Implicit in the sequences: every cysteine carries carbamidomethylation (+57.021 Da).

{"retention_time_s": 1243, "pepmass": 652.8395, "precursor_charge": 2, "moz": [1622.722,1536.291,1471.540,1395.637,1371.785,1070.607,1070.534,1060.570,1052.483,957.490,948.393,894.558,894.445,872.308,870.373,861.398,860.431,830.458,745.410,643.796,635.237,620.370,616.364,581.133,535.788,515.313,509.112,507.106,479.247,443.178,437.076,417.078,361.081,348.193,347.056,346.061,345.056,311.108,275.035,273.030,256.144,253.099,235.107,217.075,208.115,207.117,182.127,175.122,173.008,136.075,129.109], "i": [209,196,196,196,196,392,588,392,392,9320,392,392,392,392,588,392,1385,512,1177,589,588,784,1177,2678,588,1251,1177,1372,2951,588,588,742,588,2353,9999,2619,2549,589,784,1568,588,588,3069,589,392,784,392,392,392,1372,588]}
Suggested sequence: AYLPDETPASLK - 0.99
PTMs: none | Monoisotopic mass: 1303.6660 Da | Intensity explained: 40% | Bond coverage: 6 of 11 | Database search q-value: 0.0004
Annotated peaks: 136.075 is immonium Y; 235.107 is b2; 348.193 is b3; 443.178 is int. PDET; 479.247 is y9(2+); 515.313 is y5; 535.788 is y10(2+); 616.364 is y6; 745.410 is y7; 860.431 is y8; 957.490 is y9

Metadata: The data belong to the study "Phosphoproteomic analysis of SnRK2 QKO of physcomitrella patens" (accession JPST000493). Conditions of this sample: organism: Physcomitrella patens. Peptides were produced with trypsin as the protease. Instrument | TripleTOF 5600.